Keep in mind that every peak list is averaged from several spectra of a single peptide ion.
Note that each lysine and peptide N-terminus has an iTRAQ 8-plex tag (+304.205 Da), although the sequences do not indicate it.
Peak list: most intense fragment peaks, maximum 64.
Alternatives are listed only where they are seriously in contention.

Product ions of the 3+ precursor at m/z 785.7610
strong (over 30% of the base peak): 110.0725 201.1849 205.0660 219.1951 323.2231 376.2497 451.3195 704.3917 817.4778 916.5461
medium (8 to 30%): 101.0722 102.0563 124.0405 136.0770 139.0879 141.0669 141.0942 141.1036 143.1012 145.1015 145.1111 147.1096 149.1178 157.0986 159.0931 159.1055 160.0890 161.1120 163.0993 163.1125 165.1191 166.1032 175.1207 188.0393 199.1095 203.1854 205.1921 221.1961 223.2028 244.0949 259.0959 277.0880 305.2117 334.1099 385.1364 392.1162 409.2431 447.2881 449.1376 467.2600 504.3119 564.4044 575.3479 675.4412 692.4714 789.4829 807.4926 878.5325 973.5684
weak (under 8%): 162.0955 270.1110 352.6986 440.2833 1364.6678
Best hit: AAGAELVGM(ox)EDLADQIK [0.99]
Modifications: oxidation on M9 | Molecular formula: C87[13C]14H171N25[15N]2O34S | Monoisotopic mass: 2354.2613 Da | Source protein: Large ribosomal subunit protein uL1 (rplA, P0A7L0) | Residues: 89-105 | Organism: Escherichia coli
Ions assigned: Q immonium 101.0722, E immonium 102.0563, cleaved tag 305.2117, int GM(ox)E 334.1099, b1 376.2497, int M(ox)ED 392.1162, b2 447.2881, int GM(ox)ED 449.1376, y1 451.3195, b3 504.3119, y2 564.4044, b4 575.3479, y3-NH3 675.4412, y3 692.4714, b5 704.3917, y4-H2O 789.4829, y4 807.4926, b6 817.4778, y5 878.5325, b7 916.5461, b8 973.5684, b11 1364.6678

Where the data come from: This sample is of Escherichia coli origin. Peptide fragmentation: HCD.